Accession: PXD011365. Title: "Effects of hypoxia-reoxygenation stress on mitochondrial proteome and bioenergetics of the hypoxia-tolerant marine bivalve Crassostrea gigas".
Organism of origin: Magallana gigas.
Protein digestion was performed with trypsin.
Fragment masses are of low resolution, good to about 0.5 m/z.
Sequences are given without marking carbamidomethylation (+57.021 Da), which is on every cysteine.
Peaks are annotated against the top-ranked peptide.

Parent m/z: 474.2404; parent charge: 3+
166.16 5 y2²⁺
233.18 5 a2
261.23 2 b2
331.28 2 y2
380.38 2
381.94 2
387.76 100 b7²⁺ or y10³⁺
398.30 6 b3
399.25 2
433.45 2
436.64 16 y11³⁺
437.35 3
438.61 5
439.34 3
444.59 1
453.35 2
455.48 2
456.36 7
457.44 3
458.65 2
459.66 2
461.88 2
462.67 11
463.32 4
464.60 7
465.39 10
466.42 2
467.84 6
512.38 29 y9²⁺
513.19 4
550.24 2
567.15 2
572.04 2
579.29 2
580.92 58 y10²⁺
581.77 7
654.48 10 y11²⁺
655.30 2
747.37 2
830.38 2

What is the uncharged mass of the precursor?
1419.699 Da [(m/z − 1.00728) × 3].

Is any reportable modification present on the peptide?
Negative.

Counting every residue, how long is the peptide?
A total of 12 residues.

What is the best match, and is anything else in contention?
LFHASFASNDRR, confident